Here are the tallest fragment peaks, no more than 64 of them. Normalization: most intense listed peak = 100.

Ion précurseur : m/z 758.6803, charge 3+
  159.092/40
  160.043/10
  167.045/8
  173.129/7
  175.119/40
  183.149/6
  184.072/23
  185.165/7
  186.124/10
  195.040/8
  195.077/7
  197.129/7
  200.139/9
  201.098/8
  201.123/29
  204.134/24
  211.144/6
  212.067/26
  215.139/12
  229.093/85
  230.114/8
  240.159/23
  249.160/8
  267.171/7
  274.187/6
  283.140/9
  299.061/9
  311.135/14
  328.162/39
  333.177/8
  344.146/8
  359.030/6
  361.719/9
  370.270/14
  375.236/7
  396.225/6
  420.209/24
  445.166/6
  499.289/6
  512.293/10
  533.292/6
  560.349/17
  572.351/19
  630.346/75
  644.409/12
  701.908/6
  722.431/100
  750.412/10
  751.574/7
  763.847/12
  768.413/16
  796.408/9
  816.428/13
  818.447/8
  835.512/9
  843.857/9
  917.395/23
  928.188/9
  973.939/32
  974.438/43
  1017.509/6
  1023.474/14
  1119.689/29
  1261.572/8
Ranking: {"NNVIFC[+57.0215]HQEDSNWPLSEGK": "confident"}
PTMs: carbamidomethylation on C6 | Precursor mass error: +0.9 ppm | Matched intensity: 52% | Bonds covered: 13 of 18 | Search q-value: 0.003 | From protein: DNA repair protein RAD50 (RAD50, Q92878) | Position in protein: 152-170 | Protein's organism: Homo sapiens | Observed mass: 2273.019 Da | Termini: one end was not made by the enzyme
Fragment matches: 229.09: b2 | 630.35: y6 | 974.44: y16 2+ isotope | 159.09: immonium W | 328.16: b3 | 973.94: y16 2+ | 201.12: int(LS) | 212.07: b2-NH3 | 204.13: y2 | 420.21: y4 | 917.40: y15 2+ | 1023.47: y17 2+ | 311.14: b3-NH3 | 816.43: y7 | 763.85: y13 2+ | 186.12: y2-H2O | 843.86: y14 2+ | 333.18: y3 | 1261.57: y11 | 201.10: a2 | 173.13: int(LS-CO) | 533.29: y5 | 211.14: int(PL) | 183.15: int(PL-CO) | 1017.51: y9 | 445.17: int(FC[+57.0215]H)

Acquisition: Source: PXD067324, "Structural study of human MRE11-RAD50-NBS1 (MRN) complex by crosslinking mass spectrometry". The specimen is from Homo sapiens. Crosslinking mass spectrometry of purified recombinant human MRE11-RAD50-NBS1 (MRN) complex bound to DNA in the presence of ATM, to support cryo-EM structural models of DNA end sensing. One crosslinked gel sample was injected twice with two stepped collision energy settings. Sample details: material: purified recombinant MRN complex with ATM and DNA; strain: Expi293F (expression host); treatment: BS3 crosslinking with 80 bp dsDNA, ATP and ATM; extract: in-gel trypsin digest. Peptides were generated by digestion with trypsin. Acquisition instrument: Orbitrap Exploris 480. These are deconvoluted peaks, so an ion of higher charge, the precursor included, can appear at its 1+ m/z.